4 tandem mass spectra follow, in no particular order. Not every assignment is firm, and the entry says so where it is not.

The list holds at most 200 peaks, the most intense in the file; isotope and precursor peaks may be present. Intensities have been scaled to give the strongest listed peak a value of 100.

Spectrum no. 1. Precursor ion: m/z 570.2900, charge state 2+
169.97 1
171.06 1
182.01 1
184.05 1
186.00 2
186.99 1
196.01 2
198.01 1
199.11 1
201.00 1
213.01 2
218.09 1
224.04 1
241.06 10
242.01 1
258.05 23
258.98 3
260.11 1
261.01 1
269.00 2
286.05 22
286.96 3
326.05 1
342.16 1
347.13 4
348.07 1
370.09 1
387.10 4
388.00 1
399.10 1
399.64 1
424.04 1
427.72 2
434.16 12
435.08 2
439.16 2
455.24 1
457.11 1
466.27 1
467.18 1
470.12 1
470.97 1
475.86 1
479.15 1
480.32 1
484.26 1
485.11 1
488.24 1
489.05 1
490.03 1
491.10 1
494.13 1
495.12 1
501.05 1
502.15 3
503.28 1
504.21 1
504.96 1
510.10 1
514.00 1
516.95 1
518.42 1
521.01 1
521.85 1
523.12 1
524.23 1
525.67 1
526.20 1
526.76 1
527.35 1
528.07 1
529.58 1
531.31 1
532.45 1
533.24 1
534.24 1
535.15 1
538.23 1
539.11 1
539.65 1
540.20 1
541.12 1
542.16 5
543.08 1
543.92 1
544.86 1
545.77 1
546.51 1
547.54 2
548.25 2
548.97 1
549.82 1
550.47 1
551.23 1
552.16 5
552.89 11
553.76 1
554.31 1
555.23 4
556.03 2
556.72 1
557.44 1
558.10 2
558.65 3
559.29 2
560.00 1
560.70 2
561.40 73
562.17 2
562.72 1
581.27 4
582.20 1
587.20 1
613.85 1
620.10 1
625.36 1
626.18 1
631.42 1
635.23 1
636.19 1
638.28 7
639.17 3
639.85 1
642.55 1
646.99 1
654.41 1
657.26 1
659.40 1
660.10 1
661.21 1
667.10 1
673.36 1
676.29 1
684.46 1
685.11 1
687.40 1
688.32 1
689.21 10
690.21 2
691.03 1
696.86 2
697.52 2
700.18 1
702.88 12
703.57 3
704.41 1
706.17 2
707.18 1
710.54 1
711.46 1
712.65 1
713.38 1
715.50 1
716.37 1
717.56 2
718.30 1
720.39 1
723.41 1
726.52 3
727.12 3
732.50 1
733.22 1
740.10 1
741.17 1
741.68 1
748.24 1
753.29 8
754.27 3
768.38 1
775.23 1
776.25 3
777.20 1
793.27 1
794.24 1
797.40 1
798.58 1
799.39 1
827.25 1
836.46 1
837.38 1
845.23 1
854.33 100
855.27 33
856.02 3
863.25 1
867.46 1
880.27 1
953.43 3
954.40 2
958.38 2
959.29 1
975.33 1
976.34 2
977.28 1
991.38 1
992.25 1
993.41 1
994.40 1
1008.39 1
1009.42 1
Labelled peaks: 347.13 is y3 +SIK, 434.16 is y4 +S, 689.21 is b7-NH3, 776.25 is b8-NH3, 976.34 is b10-NH3, 561.40 is precursor-H2O++, 435.08 is y4 isotope, 690.21 is b7-NH3 isotope, 777.20 is b8-NH3 isotope, 977.28 is b10-NH3 isotope
Call: ASNSSMKSSIK
Posterior probability: 70%
Also possible: something unlisted (prob. 30%)
Neutral mass: 1138.565 Da

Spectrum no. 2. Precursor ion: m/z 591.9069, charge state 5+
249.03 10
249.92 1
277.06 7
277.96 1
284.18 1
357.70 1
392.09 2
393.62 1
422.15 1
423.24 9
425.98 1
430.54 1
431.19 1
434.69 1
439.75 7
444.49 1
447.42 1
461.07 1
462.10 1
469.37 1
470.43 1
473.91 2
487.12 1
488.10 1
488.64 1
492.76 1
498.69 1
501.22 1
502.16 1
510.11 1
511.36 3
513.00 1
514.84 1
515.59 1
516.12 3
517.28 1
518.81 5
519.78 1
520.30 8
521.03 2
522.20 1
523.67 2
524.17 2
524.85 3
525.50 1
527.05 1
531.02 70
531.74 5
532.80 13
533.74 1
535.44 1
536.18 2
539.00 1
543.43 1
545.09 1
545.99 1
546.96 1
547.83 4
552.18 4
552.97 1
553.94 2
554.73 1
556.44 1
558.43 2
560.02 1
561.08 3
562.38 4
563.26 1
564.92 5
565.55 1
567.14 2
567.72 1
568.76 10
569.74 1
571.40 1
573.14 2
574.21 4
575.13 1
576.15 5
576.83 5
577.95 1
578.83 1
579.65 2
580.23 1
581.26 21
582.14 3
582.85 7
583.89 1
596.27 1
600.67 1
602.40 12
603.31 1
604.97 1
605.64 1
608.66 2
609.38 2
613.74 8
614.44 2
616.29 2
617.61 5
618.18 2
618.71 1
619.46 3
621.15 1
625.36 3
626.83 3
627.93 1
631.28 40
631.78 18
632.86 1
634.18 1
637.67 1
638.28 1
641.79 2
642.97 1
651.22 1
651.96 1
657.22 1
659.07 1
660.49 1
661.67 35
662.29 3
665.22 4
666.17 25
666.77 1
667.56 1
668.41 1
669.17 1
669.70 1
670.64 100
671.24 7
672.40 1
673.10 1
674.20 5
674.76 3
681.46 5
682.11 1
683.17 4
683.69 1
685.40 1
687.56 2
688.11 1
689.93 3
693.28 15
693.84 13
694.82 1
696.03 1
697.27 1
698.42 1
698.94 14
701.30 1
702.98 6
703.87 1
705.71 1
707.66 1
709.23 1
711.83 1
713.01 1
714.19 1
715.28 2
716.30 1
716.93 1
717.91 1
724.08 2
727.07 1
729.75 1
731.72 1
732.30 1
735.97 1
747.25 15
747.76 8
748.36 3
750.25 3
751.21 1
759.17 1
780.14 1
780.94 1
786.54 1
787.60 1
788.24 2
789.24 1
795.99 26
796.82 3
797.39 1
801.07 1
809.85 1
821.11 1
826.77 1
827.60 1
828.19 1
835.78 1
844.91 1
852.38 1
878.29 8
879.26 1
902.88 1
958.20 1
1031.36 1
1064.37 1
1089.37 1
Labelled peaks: 616.29 is y5, 715.28 is y6 +V, 698.94 is y12++, 747.25 is y13++ +P, 795.99 is y14++ +P, 531.02 is y14+++, 568.76 is y15+++ +L, 602.40 is y16+++ +T, 631.28 is y17+++ +S, 693.28 is y18+++ +W, 277.06 is b2 +YL, 520.30 is b4 +DK, 750.25 is b6 +TE, 878.29 is b7 +Q, 532.80 is b8++ +W, 249.03 is a2, 716.30 is y6 isotope, 751.21 is b6 isotope, 879.26 is b7 isotope
Call: YLDKTEQWSTLPPETKDHAVDLIQK
Posterior probability: 99%
Also possible: n/a
Modifications: none | Share of listed intensity explained: 34% | Neutral mass: 2954.498 Da

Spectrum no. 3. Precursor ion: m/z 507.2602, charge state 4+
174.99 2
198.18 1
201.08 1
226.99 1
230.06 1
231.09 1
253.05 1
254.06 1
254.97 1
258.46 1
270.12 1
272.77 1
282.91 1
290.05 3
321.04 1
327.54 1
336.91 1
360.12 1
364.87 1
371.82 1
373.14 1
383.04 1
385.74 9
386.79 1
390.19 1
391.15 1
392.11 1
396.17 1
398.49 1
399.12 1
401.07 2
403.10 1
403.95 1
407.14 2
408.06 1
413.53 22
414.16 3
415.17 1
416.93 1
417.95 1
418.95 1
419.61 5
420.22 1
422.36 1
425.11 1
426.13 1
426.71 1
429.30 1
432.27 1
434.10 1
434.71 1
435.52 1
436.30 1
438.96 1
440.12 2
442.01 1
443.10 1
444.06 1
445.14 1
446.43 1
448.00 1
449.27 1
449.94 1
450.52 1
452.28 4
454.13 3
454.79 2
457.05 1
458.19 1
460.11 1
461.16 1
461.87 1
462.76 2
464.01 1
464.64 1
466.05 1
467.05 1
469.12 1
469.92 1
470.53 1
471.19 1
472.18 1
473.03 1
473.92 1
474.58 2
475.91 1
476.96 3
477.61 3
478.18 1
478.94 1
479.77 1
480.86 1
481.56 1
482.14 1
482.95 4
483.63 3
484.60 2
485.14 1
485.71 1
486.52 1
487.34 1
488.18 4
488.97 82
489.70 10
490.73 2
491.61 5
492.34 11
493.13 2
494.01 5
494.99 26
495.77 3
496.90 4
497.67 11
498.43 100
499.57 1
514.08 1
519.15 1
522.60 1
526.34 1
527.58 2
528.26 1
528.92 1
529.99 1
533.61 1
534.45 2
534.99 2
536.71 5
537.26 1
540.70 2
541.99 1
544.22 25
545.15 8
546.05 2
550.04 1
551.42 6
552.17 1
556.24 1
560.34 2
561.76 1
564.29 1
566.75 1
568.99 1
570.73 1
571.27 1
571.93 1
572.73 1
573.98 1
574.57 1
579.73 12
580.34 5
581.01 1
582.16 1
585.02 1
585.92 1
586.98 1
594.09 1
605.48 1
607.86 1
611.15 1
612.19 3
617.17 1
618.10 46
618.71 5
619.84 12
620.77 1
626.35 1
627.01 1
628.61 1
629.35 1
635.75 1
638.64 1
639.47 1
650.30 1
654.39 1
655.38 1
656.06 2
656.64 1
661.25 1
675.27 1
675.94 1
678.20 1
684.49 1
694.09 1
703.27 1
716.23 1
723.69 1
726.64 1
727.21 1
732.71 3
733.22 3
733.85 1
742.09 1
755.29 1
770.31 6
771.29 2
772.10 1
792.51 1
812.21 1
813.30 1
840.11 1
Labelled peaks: 174.99 is y1 +R, 290.05 is y2 +D, 494.99 is y12+++, 407.14 is b3 +IRH, 544.22 is b4 +H, 770.31 is b6 +PE, 385.74 is b6++, 579.73 is b14+++, 618.10 is b15+++ +D, 619.84 is y10-H2O++, 488.97 is y12-H2O+++, 408.06 is b3 isotope, 545.15 is b4 isotope, 771.29 is b6 isotope
Call: IRHHPEHFSGRPREDR
Posterior probability: 99%
Also possible: n/a
Modifications: none | Share of listed intensity explained: 40% | Neutral mass: 2025.012 Da

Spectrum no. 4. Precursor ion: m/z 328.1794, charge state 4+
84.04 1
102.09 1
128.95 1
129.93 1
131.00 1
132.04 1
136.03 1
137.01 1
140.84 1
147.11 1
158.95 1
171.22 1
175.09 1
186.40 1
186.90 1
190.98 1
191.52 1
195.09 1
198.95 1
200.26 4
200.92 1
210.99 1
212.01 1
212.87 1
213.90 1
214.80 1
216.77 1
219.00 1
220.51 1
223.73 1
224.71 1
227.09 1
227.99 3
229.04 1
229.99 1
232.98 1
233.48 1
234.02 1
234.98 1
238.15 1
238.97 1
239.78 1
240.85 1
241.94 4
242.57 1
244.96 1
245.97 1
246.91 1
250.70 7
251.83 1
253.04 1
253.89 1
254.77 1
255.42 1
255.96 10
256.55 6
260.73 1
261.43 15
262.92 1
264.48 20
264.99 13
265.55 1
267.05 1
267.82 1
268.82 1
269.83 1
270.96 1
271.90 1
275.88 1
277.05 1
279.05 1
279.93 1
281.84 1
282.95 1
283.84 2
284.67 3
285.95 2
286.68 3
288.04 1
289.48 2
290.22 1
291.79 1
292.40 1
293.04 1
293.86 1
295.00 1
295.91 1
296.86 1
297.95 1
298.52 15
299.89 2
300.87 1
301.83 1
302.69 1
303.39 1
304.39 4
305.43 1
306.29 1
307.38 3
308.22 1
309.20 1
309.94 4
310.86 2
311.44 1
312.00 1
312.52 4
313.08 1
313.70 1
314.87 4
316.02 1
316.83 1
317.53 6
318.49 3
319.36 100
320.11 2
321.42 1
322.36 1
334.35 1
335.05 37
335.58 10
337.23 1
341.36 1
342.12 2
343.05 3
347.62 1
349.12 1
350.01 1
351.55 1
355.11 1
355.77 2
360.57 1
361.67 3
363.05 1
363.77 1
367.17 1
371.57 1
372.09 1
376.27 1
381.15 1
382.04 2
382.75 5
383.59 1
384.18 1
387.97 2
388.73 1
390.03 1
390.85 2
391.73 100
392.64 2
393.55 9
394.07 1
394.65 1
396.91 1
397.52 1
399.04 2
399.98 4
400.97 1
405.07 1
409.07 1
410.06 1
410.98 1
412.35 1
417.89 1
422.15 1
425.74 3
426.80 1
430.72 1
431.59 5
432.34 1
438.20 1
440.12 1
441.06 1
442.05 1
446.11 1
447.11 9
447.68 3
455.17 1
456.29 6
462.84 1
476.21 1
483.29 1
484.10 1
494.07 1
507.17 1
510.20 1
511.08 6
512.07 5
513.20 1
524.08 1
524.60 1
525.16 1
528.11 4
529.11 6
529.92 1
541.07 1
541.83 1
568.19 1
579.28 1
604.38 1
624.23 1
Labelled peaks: 335.05 is y5++, 391.73 is y6++ +I, 456.29 is y7++ +E, 227.99 is b2 +LN, 342.12 is b3 +N, 528.11 is b5 +GE, 264.48 is b5++
Call: LNNGEITQHRK
Posterior probability: 90%
Also possible: n/a
Modifications: none | Share of listed intensity explained: 32% | Neutral mass: 1308.688 Da

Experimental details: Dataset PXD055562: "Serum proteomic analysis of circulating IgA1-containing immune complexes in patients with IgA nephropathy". Sample organism: Homo sapiens. The study asks which serum proteins travel with IgA1 in circulating immune complexes in IgA nephropathy. Serum IgA1 from patients and healthy controls was purified and separated by size exclusion chromatography into three molecular forms: immune complexes, polymeric IgA1 and monomeric IgA1. Each form was proteolytically digested and its proteome profiled by LC-MS. The sample was digested using trypsin. Acquisition was done on LTQ Orbitrap Velos. Fragment masses are of low resolution, good to about 0.5 m/z.